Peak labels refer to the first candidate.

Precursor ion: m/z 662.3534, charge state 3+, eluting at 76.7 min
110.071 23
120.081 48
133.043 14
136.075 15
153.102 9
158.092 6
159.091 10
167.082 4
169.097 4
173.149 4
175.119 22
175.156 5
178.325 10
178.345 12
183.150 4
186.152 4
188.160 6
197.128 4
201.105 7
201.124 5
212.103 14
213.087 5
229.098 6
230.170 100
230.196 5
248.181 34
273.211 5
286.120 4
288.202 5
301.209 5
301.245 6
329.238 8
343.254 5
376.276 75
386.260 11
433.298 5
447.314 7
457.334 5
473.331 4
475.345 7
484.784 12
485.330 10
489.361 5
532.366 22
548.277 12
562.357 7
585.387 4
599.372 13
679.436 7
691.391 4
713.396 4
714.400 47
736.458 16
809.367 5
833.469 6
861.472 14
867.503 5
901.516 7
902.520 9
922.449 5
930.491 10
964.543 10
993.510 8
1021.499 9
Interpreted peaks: 376.276 y1+ +K[TMT6plex] | 475.345 y2+ +V | 532.366 y3+ +G | 679.436 y4+ +F | 736.458 y5+ +G | 867.503 y6+ +M | 964.543 y7+ +P | 329.238 b1+ +[TMT6plex]-V | 386.260 b2+ +G | 485.330 b3+ +V | 599.372 b4+ +N | 714.400 b5+ +D | 861.472 b6+ +F | 1021.499 b7+ +C[Carbamidomethyl] | 301.245 a1+ | 457.334 a3+ | 833.469 a6+ | 993.510 a7+ | 286.120 PMG internal | 120.081 imm(F) | 133.043 imm(C(cam)) | 230.170 tag ion
Top candidate: [TMT6plex]-VGVNDFC[Carbamidomethyl]PMGFGVK[TMT6plex] 0.99
Mods: a TMT 6/10/11-plex tag on the N-terminus, carbamidomethylation on C7 and a TMT 6/10/11-plex tag on K14
Share of listed intensity explained: 57%
Bonds covered: 13 of 13
Source protein: Biglycan (BGN, P21810)
Residues: 315-328
Organism: Homo sapiens
Observed mass: 1984.038 Da
Residues the ladder does not order: none

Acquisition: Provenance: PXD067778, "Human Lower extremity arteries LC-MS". The specimen is from Homo sapiens. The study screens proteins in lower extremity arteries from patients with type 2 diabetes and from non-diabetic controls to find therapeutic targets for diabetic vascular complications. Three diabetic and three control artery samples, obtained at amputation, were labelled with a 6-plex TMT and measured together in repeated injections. Conditions of this sample: material: lower extremity artery. The digesting enzyme was trypsin. Spectra were acquired by HCD fragmentation; the instrument was TripleTOF 5600.